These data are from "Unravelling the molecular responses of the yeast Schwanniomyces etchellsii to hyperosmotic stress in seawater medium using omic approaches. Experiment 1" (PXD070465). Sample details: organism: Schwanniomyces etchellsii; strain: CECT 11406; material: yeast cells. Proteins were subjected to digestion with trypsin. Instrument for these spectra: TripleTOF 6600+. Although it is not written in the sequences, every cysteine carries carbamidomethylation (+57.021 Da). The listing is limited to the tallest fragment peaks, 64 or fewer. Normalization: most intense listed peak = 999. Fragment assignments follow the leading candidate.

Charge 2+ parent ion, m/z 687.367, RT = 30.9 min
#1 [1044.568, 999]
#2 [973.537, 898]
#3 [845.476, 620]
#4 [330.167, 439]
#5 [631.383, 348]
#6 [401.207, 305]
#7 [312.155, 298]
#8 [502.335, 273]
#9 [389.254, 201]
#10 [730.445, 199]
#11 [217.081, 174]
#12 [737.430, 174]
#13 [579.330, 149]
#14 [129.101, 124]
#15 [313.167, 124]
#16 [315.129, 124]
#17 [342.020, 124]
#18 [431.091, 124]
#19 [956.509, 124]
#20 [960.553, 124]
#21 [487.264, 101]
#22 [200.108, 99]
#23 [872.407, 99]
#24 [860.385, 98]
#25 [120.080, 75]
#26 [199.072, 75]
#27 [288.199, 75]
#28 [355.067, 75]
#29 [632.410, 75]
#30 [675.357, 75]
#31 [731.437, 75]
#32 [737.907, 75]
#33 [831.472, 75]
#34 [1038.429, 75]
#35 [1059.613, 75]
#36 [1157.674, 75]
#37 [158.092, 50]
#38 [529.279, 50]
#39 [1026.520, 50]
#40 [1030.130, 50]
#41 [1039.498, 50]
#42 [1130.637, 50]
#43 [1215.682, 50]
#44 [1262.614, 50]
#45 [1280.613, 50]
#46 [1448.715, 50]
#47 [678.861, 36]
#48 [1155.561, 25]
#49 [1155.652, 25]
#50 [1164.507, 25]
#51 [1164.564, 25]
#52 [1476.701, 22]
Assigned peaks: y2+ +LR 288.199 | y3+ +T 389.254 | y4+ +L 502.335 | y5+ +E 631.383 | y6+ +V 730.445 | y7+ +D 845.476 | y8+ +Q 973.537 | y8++ 487.264 | y9+ +A 1044.568 | y10+ +L 1157.674 | y10++ 579.330 | b2+ +DT 217.081 | b3+ +L 330.167 | b4+ +A 401.207 | b8+ 872.407 | y1-NH3+ 158.092 | y8-NH3+ 956.509 | b2-H2O+ 199.072 | b3-H2O+ 312.155 | p-NH3++ 678.861 | int(AQD) 315.129
Sequences that fit:
- DTLAQDVELTLR, probability 99%
Theoretical neutral mass: 1372.7198 Da | Matched intensity: 72% | Cleavages seen: 9 of 11